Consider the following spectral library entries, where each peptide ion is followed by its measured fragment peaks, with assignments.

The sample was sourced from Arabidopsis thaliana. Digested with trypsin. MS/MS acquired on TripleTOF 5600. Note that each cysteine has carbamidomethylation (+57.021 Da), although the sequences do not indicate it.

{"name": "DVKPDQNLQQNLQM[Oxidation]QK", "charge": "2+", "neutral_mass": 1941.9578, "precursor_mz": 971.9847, "mass_to_charge": [184.137, 341.145, 343.195, 367.255, 422.209, 455.194, 465.233, 468.240, 540.274, 550.261, 555.278, 568.253, 659.233, 661.309, 674.164, 696.370, 697.736, 754.195, 759.364, 761.360, 800.877, 832.952, 864.928, 871.379, 882.474, 888.439, 905.453, 910.466, 914.467, 923.477, 939.982, 940.509, 962.984, 963.469, 969.316, 1033.514, 1090.560, 1146.593, 1148.021, 1260.611, 1263.624, 1280.586, 1307.717, 1388.645, 1388.716, 1388.783, 1393.722, 1437.713, 1503.741, 1521.765, 1536.727, 1536.816, 1537.790, 1582.728, 1600.641, 1600.768, 1718.126, 1807.702], "y": [47, 10, 10, 26, 26, 10, 10, 14, 14, 21, 10, 16, 10, 14, 10, 19, 10, 10, 14, 16, 42, 16, 21, 16, 16, 16, 21, 21, 31, 21, 68, 21, 16, 26, 16, 16, 10, 21, 10, 10, 10, 10, 10, 5, 11, 5, 21, 10, 10, 16, 16, 27, 10, 10, 5, 100, 5, 6], "assignment": ["", "int(PDQ)", "b3", "", "y3", "", "", "", "", "y4", "b5", "", "", "", "", "", "", "", "", "", "y13(2+)", "", "y14(2+)", "", "a8", "y7-NH3", "y7", "b8", "y15(2+)", "", "prec-CH4SO(2+)", "", "prec-H2O(2+)", "prec-NH3(2+)", "", "y8", "", "y9", "", "y10", "", "", "", "", "y11", "", "b12", "", "y12", "b13", "", "", "", "", "", "y13", "", ""]}
Match confidence: high, 99%